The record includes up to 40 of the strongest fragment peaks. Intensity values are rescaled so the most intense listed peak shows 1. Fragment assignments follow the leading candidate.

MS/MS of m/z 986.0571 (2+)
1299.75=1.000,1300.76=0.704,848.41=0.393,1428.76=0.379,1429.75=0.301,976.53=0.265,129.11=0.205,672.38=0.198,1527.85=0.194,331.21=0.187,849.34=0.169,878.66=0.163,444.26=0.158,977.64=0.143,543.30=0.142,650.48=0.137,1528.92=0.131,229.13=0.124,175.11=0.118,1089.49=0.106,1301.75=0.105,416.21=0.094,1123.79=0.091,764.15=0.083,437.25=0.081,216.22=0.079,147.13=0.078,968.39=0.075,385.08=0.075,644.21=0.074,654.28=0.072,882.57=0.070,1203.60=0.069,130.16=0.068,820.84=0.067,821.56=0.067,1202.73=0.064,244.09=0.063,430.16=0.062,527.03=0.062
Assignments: 175.11 is y1 +R | 437.25 is y3 +YV | 848.41 is y6 +PQW | 976.53 is y7 +K | 1089.49 is y8 +L | 1299.75 is y10 +PL | 650.48 is y10++ | 1428.76 is y11 +E | 1527.85 is y12 +V | 820.84 is y13++ +I | 878.66 is y14++ +D | 216.22 is b2 +SK | 331.21 is b3 +D | 444.26 is b4 +I | 543.30 is b5 +V | 672.38 is b6 +E | 882.57 is b8 +PL | 1123.79 is b10 +LK | 654.28 is b6-H2O | 1203.60 is b11-NH3 | 416.21 is a4 | 644.21 is a6 | 849.34 is y6 13C | 977.64 is y7 13C | 1300.76 is y10 13C | 1429.75 is y11 13C | 1528.92 is y12 13C
Peptide call: SKDIVEPLLKPQWYVR (firm)
PTMs: none
Formula: C93H147N23O24
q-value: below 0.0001
Order not shown by the fragments: S1-K2, P7-L8, P11-W13, Y14-V15

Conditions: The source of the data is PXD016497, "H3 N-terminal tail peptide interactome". This one is from Xenopus laevis. Protease: trypsin. Instrument: Orbitrap Fusion, HCD. Expect fragment mass errors of up to 0.5 m/z.